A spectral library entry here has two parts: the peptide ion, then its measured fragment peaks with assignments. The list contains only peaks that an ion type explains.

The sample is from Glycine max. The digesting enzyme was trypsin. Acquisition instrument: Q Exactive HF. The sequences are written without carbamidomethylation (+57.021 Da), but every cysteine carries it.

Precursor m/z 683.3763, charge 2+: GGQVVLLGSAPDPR
101.071	15	Q immonium
115.050	7	b2
175.119	11	y1
186.088	2	GQ internal
199.144	3	VV internal
199.181	3	LL-CO internal
213.160	1	VL internal
215.113	1	a3
227.175	2	LL internal
243.108	22	b3
255.145	5	y2-NH3
272.171	100	y2
285.157	1	GQV internal
312.228	1	VVL internal
314.182	5	a4
325.151	1	b4-NH3
327.203	1	QVV internal
342.177	12	b4
413.254	2	a5
424.217	1	b5-NH3
441.245	5	b5
554.329	3	b6
642.321	3	y6
699.342	13	y7
812.422	7	y8
925.502	6	y9
Assignment confidence: firm

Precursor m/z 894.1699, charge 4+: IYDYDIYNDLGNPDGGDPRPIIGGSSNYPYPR
249.160	13	a2
251.102	4	YD-CO internal
254.161	5	y2-H2O
255.143	4	y2-NH3
272.172	3	y2
277.154	6	b2
278.112	3	YN internal
279.096	7	YD internal
343.161	2	NDL internal
392.181	13	b3
393.139	7	YND internal
394.123	8	DYD internal
442.157	14	YDY internal
506.225	2	DIYN internal
507.211	5	DYDI internal
532.287	15	y4
555.247	2	b4
557.187	6	YDYD internal
577.380	2	PRPII internal
642.275	2	a5
652.262	3	b5-H2O
670.270	11	b5
695.355	3	y5
755.358	3	a6
783.355	6	b6
809.392	3	y6
828.933	4	y15-NH3++
837.440	100	y15++
896.425	2	y7
946.420	2	b7
951.974	6	y18++
1009.486	7	y19++
1049.506	2	y20-NH3++
1058.016	15	y20++
1097.498	6	y10
1175.497	4	b9
1210.578	3	y11
1420.716	8	y13
Assignment confidence: firm

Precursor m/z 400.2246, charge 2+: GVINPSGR
60.045	2	S immonium
70.066	10	P immonium
72.082	20	V immonium
86.097	100	L/I immonium
87.056	2	N immonium
112.087	3	R-NH3 immonium
129.102	50	a2
157.097	13	b2
158.092	2	y1-NH3
175.119	13	y1
185.092	2	PS internal
200.139	4	IN-CO internal
208.616	8	y4++
212.103	3	NP internal
228.134	10	IN internal
257.125	2	y5-NH3++
265.639	1	y5++
270.181	2	b3
319.173	3	y3
398.215	2	y4-H2O
416.225	51	y4
513.243	4	y5-NH3
530.267	24	y5
643.352	9	y6
Assignment confidence: firm

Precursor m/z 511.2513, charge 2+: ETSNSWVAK
72.082	25	V immonium
74.061	31	T immonium
84.045	37	E-H2O immonium
84.081	33	K-NH3 immonium
87.056	7	N immonium
102.055	27	a1
129.102	59	y1-H2O
130.086	40	y1-NH3
147.113	73	y1
159.092	18	W immonium
161.092	12	TS-CO internal
184.072	6	SN-H2O internal
189.087	8	TS internal
200.139	13	y2-H2O
202.082	31	SN internal
203.102	28	a2
213.087	36	b2-H2O
218.150	100	y2
231.098	11	b2
271.103	6	SNS-H2O internal
274.118	15	SW internal
286.154	7	WV internal
289.114	10	SNS internal
317.218	44	y3
373.185	9	SWV internal
388.160	10	NSW internal
414.161	7	b4-H2O
501.192	16	b5-H2O
503.295	20	y4
590.328	28	y5
687.341	9	y6-NH3
704.373	13	y6
774.375	7	y7-NH3
791.403	28	y7
Assignment confidence: firm